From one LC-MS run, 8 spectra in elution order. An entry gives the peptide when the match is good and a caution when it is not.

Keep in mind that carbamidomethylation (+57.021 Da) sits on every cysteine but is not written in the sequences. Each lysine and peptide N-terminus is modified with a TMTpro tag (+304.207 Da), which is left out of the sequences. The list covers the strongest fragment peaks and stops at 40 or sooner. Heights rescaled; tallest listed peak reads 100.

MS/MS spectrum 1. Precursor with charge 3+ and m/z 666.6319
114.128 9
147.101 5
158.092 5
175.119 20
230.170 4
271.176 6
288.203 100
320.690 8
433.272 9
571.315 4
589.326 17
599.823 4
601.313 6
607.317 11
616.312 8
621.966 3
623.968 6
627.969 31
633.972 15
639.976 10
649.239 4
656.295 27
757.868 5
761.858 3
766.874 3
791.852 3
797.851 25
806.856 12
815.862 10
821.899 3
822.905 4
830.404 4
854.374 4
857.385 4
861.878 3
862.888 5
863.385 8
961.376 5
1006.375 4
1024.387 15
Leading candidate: QSS[Phospho]PPRNNY[Phospho]SDLR (confidence 75%); else QS[Phospho]SPPRNNY[Phospho]SDLR (confidence 10%)
Precursor neutral mass: 1996.874 Da
Peak identities, taking the likeliest candidate:
175.119: y1
288.203: y2
961.376: y7
656.295: y10++
433.272: b1
158.092: y1-NH3
271.176: y2-NH3
589.326: b3-H3PO4
806.856: b11-H3PO4++
633.972: parent-H3PO4+++

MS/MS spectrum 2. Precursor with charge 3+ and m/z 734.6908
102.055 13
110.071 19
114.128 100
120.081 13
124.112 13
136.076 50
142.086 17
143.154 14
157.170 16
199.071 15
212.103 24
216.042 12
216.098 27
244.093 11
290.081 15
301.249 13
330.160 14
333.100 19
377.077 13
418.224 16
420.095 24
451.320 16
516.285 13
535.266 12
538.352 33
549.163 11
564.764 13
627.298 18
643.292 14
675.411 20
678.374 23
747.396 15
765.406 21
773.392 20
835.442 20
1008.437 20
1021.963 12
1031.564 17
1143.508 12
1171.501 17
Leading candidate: SQSASY[Phospho]YPVCHSK (confidence 85%); else SQSASYY[Phospho]PVCHSK (confidence 10%)
Intensity explained: 41%; Precursor neutral mass: 2201.051 Da
Peak identities, taking the likeliest candidate:
451.320: y1
538.352: y2
675.411: y3
835.442: y4
418.224: y4++
1031.564: y6
516.285: y6++
678.374: b4
765.406: b5
1008.437: b6
1171.501: b7
747.396: b5-H2O
1143.508: a7
110.071: immonium H
136.076: immonium Y
216.042: immonium Y(ph)

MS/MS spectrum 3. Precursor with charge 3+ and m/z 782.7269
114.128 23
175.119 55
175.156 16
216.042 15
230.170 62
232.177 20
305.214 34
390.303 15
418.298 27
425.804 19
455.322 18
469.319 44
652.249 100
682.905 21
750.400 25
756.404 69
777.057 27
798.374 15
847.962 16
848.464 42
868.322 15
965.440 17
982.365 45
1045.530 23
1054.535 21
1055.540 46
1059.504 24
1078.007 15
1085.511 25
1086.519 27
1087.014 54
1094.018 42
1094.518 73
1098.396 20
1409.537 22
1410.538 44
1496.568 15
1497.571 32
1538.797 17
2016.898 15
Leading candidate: LKSPSQDNTDSY[Phospho]FR (confidence 99%)
Intensity explained: 45%; Precursor neutral mass: 2345.159 Da
Peak identities:
175.119: y1
652.249: y4
868.322: y6
982.365: y7
1409.537: y11
1496.568: y12
418.298: b1
425.804: b2++
469.319: b3++
682.905: b7++
847.962: b10++
1086.519: b13++
1078.007: b13-NH3++
390.303: a1
777.057: parent-NH3+++
216.042: immonium Y(ph)
305.214: cleaved tag
1087.014: b13++ iso1

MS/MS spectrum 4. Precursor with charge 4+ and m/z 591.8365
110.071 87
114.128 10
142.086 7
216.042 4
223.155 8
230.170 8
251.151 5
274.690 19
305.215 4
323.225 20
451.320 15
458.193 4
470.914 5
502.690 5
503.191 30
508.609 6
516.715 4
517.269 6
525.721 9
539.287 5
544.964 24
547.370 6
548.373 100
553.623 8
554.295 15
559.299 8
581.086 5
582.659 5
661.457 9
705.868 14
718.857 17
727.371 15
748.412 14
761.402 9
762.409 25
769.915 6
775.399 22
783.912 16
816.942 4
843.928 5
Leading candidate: IEGHQDAVT[Phospho]AALLIPK (confidence 90%)
Intensity explained: 41%; Precursor neutral mass: 2363.317 Da
Peak identities:
451.320: y1
548.373: y2
274.690: y2++
661.457: y3
843.928: b13-NH3++
110.071: immonium H
305.215: cleaved tag

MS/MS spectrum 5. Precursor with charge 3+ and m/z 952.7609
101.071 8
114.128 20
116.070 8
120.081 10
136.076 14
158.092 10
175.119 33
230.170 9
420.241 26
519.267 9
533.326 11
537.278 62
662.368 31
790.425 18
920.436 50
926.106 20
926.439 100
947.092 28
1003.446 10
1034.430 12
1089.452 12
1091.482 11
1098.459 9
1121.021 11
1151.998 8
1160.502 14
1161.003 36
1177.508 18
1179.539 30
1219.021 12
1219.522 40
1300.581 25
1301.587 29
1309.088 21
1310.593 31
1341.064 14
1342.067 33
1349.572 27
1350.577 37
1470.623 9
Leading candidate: DLEQPTY[Phospho]RYESSSYTDQFSR (confidence 45%); else DLEQPTYRY[Phospho]ESSSYTDQFSR (confidence 45%)
Precursor neutral mass: 2855.261 Da
Peak identities, taking the likeliest candidate:
175.119: y1
537.278: y4
1003.446: y8
1177.508: y10
1219.021: y19++
420.241: b1
533.326: b2
662.368: b3
790.425: b4
1160.502: b16++
158.092: y1-NH3
519.267: y4-H2O
1089.452: y17-NH3++
1151.998: b16-NH3++
947.092: parent-NH3+++
101.071: immonium Q
120.081: immonium F
136.076: immonium Y
1161.003: b16++ iso1

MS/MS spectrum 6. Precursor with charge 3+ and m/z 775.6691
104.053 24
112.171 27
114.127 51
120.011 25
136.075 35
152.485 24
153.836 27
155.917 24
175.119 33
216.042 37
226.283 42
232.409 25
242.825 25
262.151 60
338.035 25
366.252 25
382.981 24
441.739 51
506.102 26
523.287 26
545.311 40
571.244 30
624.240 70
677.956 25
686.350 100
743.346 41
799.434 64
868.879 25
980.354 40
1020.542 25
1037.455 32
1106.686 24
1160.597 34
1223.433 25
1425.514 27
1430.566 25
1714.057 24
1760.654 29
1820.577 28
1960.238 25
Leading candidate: MSYLTAMGADY[Phospho]LSCDSR (confidence 99%)
Intensity explained: 39%; Precursor neutral mass: 2323.985 Da
Peak identities:
175.119: y1
262.151: y2
624.240: y5
980.354: y7
1223.433: y10
1425.514: y12
523.287: b2
686.350: b3
799.434: b4
104.053: immonium M
136.075: immonium Y
216.042: immonium Y(ph)

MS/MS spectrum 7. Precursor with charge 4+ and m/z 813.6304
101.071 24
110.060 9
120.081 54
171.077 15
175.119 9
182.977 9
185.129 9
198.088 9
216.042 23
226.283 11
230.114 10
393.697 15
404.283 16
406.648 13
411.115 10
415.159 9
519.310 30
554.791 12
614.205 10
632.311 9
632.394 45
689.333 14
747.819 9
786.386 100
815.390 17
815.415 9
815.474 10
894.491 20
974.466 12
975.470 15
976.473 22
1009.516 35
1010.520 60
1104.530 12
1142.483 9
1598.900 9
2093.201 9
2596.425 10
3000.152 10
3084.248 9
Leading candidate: VDLFDDPCY[Phospho]INTQALQSTPGSAGNQR (confidence 85%)
Intensity explained: 61%; Precursor neutral mass: 3250.492 Da
Peak identities:
175.119: y1
632.311: y6
689.333: y7
786.386: y8
393.697: y8++
974.466: y10
404.283: b1
519.310: b2
632.394: b3
894.491: b5
1009.516: b6
185.129: internal AL
230.114: internal TQ
614.205: internal PCY[Phospho]I
101.071: immonium Q
120.081: immonium F
216.042: immonium Y(ph)
975.470: y10 iso1

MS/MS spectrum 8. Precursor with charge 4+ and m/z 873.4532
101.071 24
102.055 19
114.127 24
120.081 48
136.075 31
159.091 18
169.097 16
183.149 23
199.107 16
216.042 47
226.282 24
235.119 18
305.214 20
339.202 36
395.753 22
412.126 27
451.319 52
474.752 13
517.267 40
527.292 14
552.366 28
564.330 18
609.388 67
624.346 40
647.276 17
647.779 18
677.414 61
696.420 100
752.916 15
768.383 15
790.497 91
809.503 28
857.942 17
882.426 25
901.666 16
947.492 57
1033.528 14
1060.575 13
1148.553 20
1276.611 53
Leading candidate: SATLLY[Phospho]DQPLQVFTGSSSSSDLISGTK (confidence 90%)
Intensity explained: 59%; Precursor neutral mass: 3489.784 Da
Peak identities:
451.319: y1
552.366: y2
609.388: y3
696.420: y4
809.503: y5
564.330: b3
677.414: b4
790.497: b5
1033.528: b6
1148.553: b7
1276.611: b8
339.202: internal QPL
101.071: immonium Q
120.081: immonium F
136.075: immonium Y
216.042: immonium Y(ph)
305.214: cleaved tag

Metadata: The analysed material came from Homo sapiens. Conditions of this sample: material: cultured cancer cells; medium: RPMI-1640 with 10% FBS; extract: phosphotyrosine peptide immunoprecipitation then Fe-NTA enrichment. Enzymatic digestion was performed using trypsin. How were the spectra acquired? On Orbitrap Exploris 480, using HCD.